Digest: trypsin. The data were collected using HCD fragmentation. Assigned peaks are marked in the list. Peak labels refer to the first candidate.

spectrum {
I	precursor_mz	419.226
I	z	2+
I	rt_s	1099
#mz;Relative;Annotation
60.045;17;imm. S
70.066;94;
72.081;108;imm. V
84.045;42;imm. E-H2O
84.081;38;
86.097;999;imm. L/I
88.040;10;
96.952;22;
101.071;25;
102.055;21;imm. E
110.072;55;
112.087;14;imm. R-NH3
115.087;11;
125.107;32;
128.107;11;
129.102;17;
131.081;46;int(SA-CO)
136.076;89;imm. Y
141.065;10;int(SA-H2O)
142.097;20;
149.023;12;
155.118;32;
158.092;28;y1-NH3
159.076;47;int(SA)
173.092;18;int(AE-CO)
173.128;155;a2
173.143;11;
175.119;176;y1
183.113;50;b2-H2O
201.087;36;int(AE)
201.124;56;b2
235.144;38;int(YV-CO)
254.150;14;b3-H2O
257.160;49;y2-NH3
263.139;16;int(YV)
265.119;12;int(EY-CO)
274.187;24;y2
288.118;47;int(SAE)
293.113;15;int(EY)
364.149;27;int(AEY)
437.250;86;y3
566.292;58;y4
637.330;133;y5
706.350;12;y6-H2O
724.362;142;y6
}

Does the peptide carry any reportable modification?
No reportable modification.

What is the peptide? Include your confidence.
LSAEYVR - 99%

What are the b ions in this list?
b2.